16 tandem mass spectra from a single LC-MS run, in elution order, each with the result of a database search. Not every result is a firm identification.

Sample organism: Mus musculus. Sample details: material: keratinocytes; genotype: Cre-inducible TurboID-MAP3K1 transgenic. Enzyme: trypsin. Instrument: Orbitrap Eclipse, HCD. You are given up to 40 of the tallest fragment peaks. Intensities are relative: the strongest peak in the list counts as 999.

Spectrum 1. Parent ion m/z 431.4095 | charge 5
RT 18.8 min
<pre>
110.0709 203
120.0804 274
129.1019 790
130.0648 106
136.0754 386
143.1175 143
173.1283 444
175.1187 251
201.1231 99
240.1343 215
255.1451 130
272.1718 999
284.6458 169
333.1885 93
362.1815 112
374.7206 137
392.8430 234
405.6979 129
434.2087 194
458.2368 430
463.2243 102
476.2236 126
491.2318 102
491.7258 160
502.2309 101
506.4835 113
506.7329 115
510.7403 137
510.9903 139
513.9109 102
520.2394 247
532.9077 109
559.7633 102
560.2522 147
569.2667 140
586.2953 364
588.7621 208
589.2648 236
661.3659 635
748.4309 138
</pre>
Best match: no peptide assigned

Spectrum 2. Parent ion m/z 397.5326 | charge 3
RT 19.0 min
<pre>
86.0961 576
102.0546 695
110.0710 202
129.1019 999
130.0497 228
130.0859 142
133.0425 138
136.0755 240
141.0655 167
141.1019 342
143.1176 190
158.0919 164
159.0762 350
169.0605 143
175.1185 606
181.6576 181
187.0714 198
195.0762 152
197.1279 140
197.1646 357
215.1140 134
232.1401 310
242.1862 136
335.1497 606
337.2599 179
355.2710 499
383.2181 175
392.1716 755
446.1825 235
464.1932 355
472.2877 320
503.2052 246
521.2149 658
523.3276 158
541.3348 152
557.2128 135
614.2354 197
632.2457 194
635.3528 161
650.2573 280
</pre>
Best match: KLLE(cam)GEEC(cam)R
Confidence: possible
Alternative assignments: KLLEGE(cam)EC(cam)R (unlikely); KLLEGEE(cam)C(cam)R (unlikely)
These differ only in where the modification sits.
Interpreted peaks, taking the likeliest candidate:
86.0961	immonium L/I
102.0546	immonium E
133.0425	immonium C(cam)
158.0919	y1-NH3
175.1185	y1
242.1862	b2
335.1497	y2
337.2599	b3-H2O
355.2710	b3
446.1825	y3-H2O
464.1932	y3
523.3276	b4-H2O
541.3348	b4
632.2457	y5-H2O
650.2573	y5

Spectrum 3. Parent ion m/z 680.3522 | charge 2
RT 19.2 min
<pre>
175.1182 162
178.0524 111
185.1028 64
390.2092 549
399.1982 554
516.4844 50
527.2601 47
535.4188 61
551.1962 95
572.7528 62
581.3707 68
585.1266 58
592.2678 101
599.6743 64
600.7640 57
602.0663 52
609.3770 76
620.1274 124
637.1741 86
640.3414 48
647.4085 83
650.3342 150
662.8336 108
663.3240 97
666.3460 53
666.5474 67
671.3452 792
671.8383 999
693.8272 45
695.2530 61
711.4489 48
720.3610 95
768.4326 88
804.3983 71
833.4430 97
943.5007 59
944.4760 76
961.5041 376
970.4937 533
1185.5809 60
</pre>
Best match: (fo)-RVDQLKSDQSR
Confidence: likely
Interpreted peaks:
175.1182	y1
185.1028	b1
390.2092	y3
399.1982	b3
527.2601	b4
592.2678	y5
640.3414	b5
671.3452	precursor-H2O^2+
671.8383	precursor-NH3^2+
720.3610	y6
768.4326	b6
833.4430	y7
943.5007	y8-H2O
944.4760	y8-NH3
961.5041	y8
970.4937	b8
1185.5809	b10

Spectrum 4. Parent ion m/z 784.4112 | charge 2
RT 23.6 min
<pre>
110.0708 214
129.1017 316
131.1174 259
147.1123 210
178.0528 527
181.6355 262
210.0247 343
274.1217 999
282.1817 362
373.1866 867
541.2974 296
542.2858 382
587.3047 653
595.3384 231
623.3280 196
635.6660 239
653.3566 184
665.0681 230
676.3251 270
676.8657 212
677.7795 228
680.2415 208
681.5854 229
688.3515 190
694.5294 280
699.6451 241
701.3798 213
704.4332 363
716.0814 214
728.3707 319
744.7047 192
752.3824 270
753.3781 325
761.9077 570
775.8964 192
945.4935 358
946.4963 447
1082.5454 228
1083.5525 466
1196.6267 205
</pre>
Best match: LC(cam)VLHEKTPVS(fo)EK
Confidence: probable
Chemical formula: C68H114N18O22S
Interpreted peaks:
110.0708	immonium H
129.1017	y1-H2O
147.1123	y1
274.1217	b2
373.1866	b3
587.3047	y5
595.3384	a5
623.3280	b5
688.3515	y6
752.3824	b6
775.8964	precursor-NH3^2+
945.4935	y8
1082.5454	y9

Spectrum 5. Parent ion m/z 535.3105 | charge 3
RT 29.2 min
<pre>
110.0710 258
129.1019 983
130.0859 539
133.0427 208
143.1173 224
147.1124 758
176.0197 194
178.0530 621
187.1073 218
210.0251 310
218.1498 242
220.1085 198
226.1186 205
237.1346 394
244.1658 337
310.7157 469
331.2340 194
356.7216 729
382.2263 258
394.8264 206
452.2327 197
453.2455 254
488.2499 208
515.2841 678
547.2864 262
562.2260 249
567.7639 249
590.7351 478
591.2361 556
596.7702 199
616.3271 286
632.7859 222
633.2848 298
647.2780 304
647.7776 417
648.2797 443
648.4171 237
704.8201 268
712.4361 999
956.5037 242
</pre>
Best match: LKH(cam)LVDEPQNLIK
Confidence: possible
Alternative assignments: LK(cam)HLVDEPQNLIK (unlikely); (cam)-LKHLVDEPQNLIK (unlikely)
These differ only in where the modification sits.
Interpreted peaks, taking the likeliest candidate:
110.0710	immonium H
129.1019	y1-H2O
130.0859	y1-NH3
147.1124	y1
244.1658	y4^2+
356.7216	y6^2+
382.2263	b6^2+
453.2455	int. PQNL
616.3271	b10^2+
648.4171	b5
712.4361	y6
956.5037	y8

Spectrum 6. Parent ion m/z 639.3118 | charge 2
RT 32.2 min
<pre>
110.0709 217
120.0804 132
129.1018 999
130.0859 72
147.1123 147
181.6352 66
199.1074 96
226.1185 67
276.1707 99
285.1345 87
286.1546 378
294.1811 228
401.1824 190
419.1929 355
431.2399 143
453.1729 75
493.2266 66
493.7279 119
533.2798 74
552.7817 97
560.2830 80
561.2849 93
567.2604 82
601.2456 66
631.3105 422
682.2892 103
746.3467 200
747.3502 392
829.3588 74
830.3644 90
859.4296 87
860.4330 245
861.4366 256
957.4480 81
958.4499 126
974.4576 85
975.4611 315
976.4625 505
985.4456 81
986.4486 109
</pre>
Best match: (fo)-FKDLGEEHFK
Confidence: probable
Chemical formula: C59H84N14O18
Interpreted peaks:
110.0709	immonium H
120.0804	immonium F
129.1018	y1-H2O
130.0859	y1-NH3
147.1123	y1
276.1707	a2
286.1546	b2-H2O
294.1811	y2
401.1824	b3-H2O
419.1929	b3
431.2399	y3
453.1729	int. GEEH
560.2830	y4
746.3467	y6
830.3644	b7-NH3
859.4296	y7
974.4576	y8

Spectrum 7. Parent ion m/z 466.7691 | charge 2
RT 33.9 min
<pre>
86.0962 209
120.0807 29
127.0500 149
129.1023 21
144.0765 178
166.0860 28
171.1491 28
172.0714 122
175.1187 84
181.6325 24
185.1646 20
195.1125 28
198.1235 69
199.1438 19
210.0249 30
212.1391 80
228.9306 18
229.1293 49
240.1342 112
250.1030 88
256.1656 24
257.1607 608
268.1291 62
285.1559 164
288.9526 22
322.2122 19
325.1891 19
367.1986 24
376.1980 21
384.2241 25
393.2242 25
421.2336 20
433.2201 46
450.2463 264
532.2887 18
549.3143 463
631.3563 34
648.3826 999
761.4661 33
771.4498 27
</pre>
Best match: (cam)-NIVVGFAR
Confidence: probable
Chemical formula: C42H69N13O11
Interpreted peaks:
86.0962	immonium L/I
120.0807	immonium F
144.0765	a1
171.1491	int. VV-CO
172.0714	b1
175.1187	y1
199.1438	int. VV
229.1293	y2-NH3
256.1656	int. VVG
257.1607	a2
268.1291	b2-NH3
285.1559	b2
367.1986	b3-NH3
376.1980	y3-NH3
384.2241	b3
393.2242	y3
433.2201	y4-NH3
450.2463	y4
532.2887	y5-NH3
549.3143	y5
631.3563	y6-NH3
648.3826	y6
761.4661	y7

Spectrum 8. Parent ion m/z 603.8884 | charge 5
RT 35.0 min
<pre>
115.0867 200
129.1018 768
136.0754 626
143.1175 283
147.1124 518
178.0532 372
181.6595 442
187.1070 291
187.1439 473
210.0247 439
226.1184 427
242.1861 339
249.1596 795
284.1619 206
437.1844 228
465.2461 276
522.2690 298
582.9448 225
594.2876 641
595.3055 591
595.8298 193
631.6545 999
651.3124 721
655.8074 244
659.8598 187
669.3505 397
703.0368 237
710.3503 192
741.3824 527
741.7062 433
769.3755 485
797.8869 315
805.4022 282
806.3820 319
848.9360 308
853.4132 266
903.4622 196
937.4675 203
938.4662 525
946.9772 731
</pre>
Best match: YIC(cam)DNQDTISSK(cm)LKEC(cam)C(cam)DKPLLEK
Confidence: unlikely
Alternative assignments: YIC(cam)DNQDTISSKLKEC(cam)C(cam)DK(cm)PLLEK (unlikely); YIC(cam)DNQDTISSKLK(cm)EC(cam)C(cam)DKPLLEK (unlikely)
These differ only in where the modification sits.
Interpreted peaks, taking the likeliest candidate:
129.1018	y1-H2O
136.0754	immonium Y
147.1124	y1
249.1596	a2
437.1844	b3
631.6545	y15^3+
669.3505	y16^3+
703.0368	y17^3+
710.3503	y11^2+
741.3824	y18^3+
903.4622	y14^2+
938.4662	y15-NH3^2+
946.9772	y15^2+

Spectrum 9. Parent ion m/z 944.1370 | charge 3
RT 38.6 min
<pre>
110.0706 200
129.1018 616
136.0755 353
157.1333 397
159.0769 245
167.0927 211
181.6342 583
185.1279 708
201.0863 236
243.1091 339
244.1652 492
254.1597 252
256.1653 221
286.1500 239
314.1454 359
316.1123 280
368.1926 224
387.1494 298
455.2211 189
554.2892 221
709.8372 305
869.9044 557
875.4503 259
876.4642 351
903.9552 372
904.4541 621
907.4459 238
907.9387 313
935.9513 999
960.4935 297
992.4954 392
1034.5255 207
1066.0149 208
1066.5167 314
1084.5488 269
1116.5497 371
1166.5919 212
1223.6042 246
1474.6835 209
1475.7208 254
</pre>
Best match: LAAEDVTFIGPDTH(cam)AIQAM(ox)GDKIESK
Confidence: unlikely
Alternative assignments: LAAEDVTFIGPDTHAIQAM(ox)GDKIE(cam)SK (unlikely); LAAEDVTFIGPDTHAIQAM(ox)GD(cam)KIESK (unlikely); LAAEDVTFIGPD(cam)THAIQAM(ox)GDKIESK (unlikely)
These differ only in where the modification sits.
Interpreted peaks, taking the likeliest candidate:
110.0706	immonium H
129.1018	y1-H2O
157.1333	a2
185.1279	b2
256.1653	b3
316.1123	int. AED
387.1494	int. AAED
903.9552	y17-CH4SO^2+
904.4541	y17-CH4SO^2+ isotope
907.4459	y16^2+
935.9513	y17^2+
960.4935	b9
992.4954	y18^2+
1066.0149	y19^2+
1066.5167	y19^2+ isotope
1084.5488	y20-CH4SO^2+
1116.5497	y20^2+
1223.6042	y22^2+

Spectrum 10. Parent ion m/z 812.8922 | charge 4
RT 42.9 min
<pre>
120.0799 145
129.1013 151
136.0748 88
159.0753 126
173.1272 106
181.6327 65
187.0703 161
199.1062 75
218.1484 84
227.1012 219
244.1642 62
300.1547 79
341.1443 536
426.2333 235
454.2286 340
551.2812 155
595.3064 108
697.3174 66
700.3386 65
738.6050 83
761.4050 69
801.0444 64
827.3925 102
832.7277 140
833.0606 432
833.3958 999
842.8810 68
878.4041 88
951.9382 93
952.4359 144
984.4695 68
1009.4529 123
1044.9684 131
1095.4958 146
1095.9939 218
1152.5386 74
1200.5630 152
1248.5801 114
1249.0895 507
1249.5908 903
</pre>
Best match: none found

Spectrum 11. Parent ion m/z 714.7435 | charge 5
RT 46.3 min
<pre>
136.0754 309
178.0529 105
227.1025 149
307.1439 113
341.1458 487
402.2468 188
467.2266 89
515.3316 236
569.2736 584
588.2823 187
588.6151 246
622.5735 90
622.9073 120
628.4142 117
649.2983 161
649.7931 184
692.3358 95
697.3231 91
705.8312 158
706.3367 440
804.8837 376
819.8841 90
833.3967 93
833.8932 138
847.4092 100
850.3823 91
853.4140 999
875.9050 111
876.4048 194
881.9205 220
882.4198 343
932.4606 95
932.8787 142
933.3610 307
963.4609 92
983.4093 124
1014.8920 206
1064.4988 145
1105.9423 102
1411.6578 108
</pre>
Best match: SHC(cam)IAEVEK(cm)DAIPENLPPLTADFAEDKDVC(cam)K
Confidence: unlikely
Interpreted peaks:
307.1439	y2
341.1458	int. PEN
569.2736	y15^3+
649.2983	y11^2+
649.7931	b11^2+
697.3231	b12-H2O^2+
706.3367	b12^2+
804.8837	y14^2+
853.4140	y15^2+
876.4048	b15^2+
1411.6578	b12

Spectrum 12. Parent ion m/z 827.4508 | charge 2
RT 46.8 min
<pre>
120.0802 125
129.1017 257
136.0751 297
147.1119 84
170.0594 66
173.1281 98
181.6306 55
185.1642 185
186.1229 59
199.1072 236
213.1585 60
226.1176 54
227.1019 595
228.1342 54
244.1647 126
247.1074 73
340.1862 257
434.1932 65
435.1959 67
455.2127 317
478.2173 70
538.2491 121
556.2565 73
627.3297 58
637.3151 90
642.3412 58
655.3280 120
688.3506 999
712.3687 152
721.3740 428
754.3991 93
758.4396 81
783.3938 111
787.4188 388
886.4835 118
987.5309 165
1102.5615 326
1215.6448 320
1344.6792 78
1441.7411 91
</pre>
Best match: LVPELDTVVPLES(fo)SK
Confidence: possible
Alternative assignments: LVPELDTVVPLESS(fo)K (possible)
These differ only in where the modification sits.
Interpreted peaks, taking the likeliest candidate:
129.1017	y1-H2O
147.1119	y1
185.1642	a2
199.1072	int. PE-CO
213.1585	b2
227.1019	int. PE
340.1862	int. PEL
455.2127	int. PELD
478.2173	y4
556.2565	int. PELDT
655.3280	int. PELDTV
688.3506	y6
712.3687	y13-H2O^2+
721.3740	y13^2+
787.4188	y7
886.4835	y8
987.5309	y9
1102.5615	y10
1215.6448	y11
1344.6792	y12
1441.7411	y13

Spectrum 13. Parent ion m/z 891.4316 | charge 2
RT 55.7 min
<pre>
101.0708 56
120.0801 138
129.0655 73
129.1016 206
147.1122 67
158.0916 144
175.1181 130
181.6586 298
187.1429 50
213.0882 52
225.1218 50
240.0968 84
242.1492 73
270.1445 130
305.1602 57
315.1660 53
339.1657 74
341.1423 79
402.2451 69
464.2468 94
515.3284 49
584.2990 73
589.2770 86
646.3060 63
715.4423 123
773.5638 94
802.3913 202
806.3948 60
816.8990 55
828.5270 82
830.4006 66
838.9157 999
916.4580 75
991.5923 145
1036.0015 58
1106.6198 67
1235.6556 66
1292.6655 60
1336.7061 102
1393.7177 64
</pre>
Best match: (cam)-MPC(cam)TEDYLSLILNR
Confidence: likely
Interpreted peaks:
158.0916	y1-NH3
175.1181	y1
402.2451	y3
515.3284	y4
715.4423	y6
828.5270	y7
991.5923	y8
1106.6198	y9
1235.6556	y10
1336.7061	y11

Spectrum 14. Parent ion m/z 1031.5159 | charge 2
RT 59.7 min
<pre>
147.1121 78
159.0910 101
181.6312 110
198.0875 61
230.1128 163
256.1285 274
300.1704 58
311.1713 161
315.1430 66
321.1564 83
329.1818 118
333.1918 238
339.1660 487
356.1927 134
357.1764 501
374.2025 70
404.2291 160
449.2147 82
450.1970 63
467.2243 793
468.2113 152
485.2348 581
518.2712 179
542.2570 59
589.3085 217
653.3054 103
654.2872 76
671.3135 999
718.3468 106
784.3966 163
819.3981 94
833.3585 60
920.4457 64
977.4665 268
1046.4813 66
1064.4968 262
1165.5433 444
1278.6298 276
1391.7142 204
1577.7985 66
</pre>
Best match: (fo)-INTQWLLTSGTTEANAWK
Confidence: probable
Chemical formula: C92H140N24O30
Interpreted peaks:
147.1121	y1
159.0910	immonium W
230.1128	int. TQ
256.1285	b2
300.1704	int. WL
315.1430	int. QW
329.1818	a3
333.1918	y2
339.1660	b3-H2O
357.1764	b3
404.2291	y3
467.2243	b4-H2O
468.2113	b4-NH3
485.2348	b4
518.2712	y4
589.3085	y5
653.3054	b5-H2O
654.2872	b5-NH3
671.3135	b5
718.3468	y6
784.3966	b6
819.3981	y7
920.4457	y8
977.4665	y9
1046.4813	y10-H2O
1064.4968	y10
1165.5433	y11
1278.6298	y12
1391.7142	y13
1577.7985	y14

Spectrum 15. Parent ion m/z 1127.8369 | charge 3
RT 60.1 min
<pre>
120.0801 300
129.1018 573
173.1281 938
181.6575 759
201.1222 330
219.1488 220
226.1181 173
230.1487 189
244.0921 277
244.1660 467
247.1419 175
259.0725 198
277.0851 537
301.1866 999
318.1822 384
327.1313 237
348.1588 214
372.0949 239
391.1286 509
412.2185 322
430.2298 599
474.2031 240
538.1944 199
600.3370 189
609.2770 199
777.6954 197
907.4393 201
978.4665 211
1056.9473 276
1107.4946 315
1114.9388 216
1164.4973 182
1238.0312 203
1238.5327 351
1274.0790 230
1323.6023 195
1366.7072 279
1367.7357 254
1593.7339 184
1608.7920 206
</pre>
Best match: TVM(ox)ENFVAFVDKC(cam)C(cam)AADD(cam)KEAC(cam)FAVEGPK
Confidence: unlikely
Alternative assignments: TVM(ox)ENFVAFVDKC(cam)C(cam)AAD(cam)DKEAC(cam)FAVEGPK (unlikely); TVM(ox)ENFVAFVDKC(cam)C(cam)AADDK(cam)EAC(cam)FAVEGPK (unlikely)
These differ only in where the modification sits.
Interpreted peaks, taking the likeliest candidate:
120.0801	immonium F
129.1018	y1-H2O
173.1281	a2
201.1222	b2
219.1488	int. FV-CO
244.0921	int. EN
244.1660	y2
247.1419	int. FV
259.0725	int. M(ox)E-H2O
277.0851	int. M(ox)E
301.1866	y3
318.1822	int. FVA
348.1588	b3
391.1286	int. M(ox)EN
412.2185	y4-H2O
430.2298	y4
538.1944	int. M(ox)ENF
600.3370	y6
907.4393	y8
978.4665	y9
1056.9473	y18^2+
1107.4946	y10
1238.0312	b21^2+
1238.5327	b21^2+ isotope
1593.7339	y14

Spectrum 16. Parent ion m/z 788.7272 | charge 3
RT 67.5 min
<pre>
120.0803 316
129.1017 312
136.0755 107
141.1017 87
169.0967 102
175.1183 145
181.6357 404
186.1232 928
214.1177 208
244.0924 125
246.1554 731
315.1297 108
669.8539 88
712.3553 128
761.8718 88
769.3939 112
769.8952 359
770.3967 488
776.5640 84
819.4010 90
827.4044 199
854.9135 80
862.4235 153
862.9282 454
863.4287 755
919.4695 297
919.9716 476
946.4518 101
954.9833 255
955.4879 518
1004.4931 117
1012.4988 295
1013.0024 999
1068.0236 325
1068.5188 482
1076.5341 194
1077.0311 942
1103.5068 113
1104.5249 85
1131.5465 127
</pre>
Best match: NVQDAIADAEQRGEH(cam)ALKDAR
Confidence: unlikely
Alternative assignments: NVQDAIADAE(cam)QRGEHALKDAR (unlikely); NVQDAIADAEQRGE(cam)HALKDAR (unlikely); NVQDAIADAEQRGEHALKD(cam)AR (unlikely)
These differ only in where the modification sits.
Interpreted peaks, taking the likeliest candidate:
175.1183	y1
186.1232	a2
214.1177	b2
246.1554	y2
315.1297	int. QDA
712.3553	b7
769.3939	y13^2+
862.4235	y15^2+